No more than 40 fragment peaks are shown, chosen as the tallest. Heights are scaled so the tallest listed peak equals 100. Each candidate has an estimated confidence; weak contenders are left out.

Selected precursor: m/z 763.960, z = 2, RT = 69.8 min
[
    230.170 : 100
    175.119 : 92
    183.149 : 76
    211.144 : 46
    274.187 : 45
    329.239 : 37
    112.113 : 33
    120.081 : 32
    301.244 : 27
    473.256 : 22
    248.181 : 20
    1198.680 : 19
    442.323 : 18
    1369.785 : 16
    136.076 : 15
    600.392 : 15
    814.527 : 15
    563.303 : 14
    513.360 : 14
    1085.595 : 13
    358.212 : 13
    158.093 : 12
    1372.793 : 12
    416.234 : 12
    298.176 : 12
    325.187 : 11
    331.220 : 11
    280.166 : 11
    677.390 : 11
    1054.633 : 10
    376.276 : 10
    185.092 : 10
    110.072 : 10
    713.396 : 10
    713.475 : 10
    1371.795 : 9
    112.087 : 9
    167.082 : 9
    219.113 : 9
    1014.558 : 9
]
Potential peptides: {"(+229.16)-VLASLTPLNVDR": 0.99}
Mods: a TMT 6/10/11-plex tag on the N-terminus
Explained intensity: 47%
Protein match: Bifunctional protein GlmU (glmU, Q31RJ9)
Protein positions: 35-46
Measured neutral mass: 1525.905 Da
Order not fixed by the main ion series: P7-D11
Peaks accounted for: 112.087 -> Imm-R-NH3, 158.093 -> y1-NH3, 175.119 -> y1, 230.170 -> whole tag, 301.244 -> a1, 325.187 -> internal-PLN, 329.239 -> b1, 442.323 -> b2, 513.360 -> b3, 600.392 -> b4, 713.396 -> y6, 713.475 -> b5, 814.527 -> b6, 1014.558 -> y9, 1085.595 -> y10, 1198.680 -> y11

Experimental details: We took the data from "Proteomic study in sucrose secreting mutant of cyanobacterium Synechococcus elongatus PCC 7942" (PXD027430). The sample originates from Synechococcus elongatus PCC 7942 = FACHB-805. Experimental condition: strain: PCC 7942. Protease for the digest: trypsin. Spectra from Q Exactive HF.